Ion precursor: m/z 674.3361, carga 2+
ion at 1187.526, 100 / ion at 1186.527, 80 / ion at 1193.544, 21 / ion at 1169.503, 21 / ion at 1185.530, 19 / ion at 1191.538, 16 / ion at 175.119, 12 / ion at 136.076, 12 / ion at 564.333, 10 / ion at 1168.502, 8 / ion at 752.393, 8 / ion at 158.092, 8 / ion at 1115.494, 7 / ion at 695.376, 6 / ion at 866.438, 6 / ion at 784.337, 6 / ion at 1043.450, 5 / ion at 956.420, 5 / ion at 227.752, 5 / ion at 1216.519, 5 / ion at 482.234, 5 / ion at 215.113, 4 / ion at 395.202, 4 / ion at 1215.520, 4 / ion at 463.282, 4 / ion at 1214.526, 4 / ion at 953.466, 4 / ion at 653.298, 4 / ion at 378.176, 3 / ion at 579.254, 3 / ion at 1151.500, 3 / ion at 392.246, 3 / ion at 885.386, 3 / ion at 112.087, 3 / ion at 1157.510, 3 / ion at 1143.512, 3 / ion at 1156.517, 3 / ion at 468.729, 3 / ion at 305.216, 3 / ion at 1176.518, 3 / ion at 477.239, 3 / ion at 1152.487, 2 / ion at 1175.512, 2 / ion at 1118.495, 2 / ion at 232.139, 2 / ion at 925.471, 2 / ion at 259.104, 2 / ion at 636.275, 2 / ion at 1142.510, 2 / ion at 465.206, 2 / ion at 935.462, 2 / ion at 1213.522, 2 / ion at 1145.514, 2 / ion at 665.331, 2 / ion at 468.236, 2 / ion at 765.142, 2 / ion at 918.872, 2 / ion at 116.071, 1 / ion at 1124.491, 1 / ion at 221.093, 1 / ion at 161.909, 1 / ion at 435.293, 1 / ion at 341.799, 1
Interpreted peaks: 175.119 [y1], 232.139 [y2], 395.202 [y3], 482.234 [y4], 653.298 [y6], 784.337 [y7], 885.386 [y8], 956.420 [y9], 392.246 [b1], 463.282 [b2], 564.333 [b3], 695.376 [b4], 752.393 [b5], 866.438 [b6], 953.466 [b7], 158.092 [y1-NH3], 215.113 [y2-NH3], 378.176 [y3-NH3], 465.206 [y4-NH3], 579.254 [y5-NH3], 636.275 [y6-NH3], 935.462 [b7-H2O], 1156.517 [b9-NH3], 435.293 [a2], 925.471 [a7], 665.331 [prec-H2O^2+], 259.104 [internal-GNS], 112.087 [immonium R-NH3], 136.076 [immonium Y], 305.216 [intact tag], 1157.510 [b9-NH3 iso1]
Best hit: (+304.21)-SATMGNSYGR
Confidence in the match: 99%
Elemental formula: C49[13C]7H91N15[15N]2O19S
Explained intensity: 29%
Protein match: Protein FAM83B (FAM83B, Q5T0W9)
Taxon: Homo sapiens

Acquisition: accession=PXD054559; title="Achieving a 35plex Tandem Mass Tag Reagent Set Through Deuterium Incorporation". Species sampled: Homo sapiens. Conditions of this sample: material: cells. The protein sample was treated with trypsin for digestion. Fragmentation by HCD.